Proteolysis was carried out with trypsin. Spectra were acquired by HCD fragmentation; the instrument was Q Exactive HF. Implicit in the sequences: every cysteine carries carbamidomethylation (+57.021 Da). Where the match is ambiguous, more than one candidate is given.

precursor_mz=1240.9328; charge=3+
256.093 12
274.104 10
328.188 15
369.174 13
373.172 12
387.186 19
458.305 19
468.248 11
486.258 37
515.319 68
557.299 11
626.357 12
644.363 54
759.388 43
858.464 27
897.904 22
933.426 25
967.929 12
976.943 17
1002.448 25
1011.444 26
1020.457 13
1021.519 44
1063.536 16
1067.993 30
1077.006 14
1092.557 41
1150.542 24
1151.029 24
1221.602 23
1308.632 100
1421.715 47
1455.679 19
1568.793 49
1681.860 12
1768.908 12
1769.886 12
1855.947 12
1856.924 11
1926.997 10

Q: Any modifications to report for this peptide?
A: None.

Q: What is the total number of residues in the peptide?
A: Residues: 35.

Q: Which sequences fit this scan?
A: VLDSAIANAAHNYDHSDASSLFISEAYVDEGPTLK
Reliability: 0.99

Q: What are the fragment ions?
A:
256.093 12 int DSA-H2O
274.104 10 int DSA
328.188 15 b3
369.174 13 ?
373.172 12 ?
387.186 19 int LDSA
458.305 19 y4
468.248 11 b5-H2O
486.258 37 b5
515.319 68 y5
557.299 11 ?
626.357 12 y6-H2O
644.363 54 y6
759.388 43 y7
858.464 27 y8
897.904 22 b17++
933.426 25 b18++
967.929 12 b19-H2O++
976.943 17 b19++
1002.448 25 ?
1011.444 26 b20-H2O++
1020.457 13 b20++
1021.519 44 y9
1063.536 16 ?
1067.993 30 b21-H2O++
1077.006 14 b21++
1092.557 41 y10
1150.542 24 b22++
1151.029 24 ?
1221.602 23 y11
1308.632 100 y12
1421.715 47 y13
1455.679 19 b14
1568.793 49 y14
1681.860 12 y15
1768.908 12 y16
1769.886 12 ?
1855.947 12 y17
1856.924 11 ?
1926.997 10 y18

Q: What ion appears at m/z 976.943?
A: m/z 976.943: b19++, the first 19 residues (VLDSAIANAAHNYDHSDAS), charge 2+.

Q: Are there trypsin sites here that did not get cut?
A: None.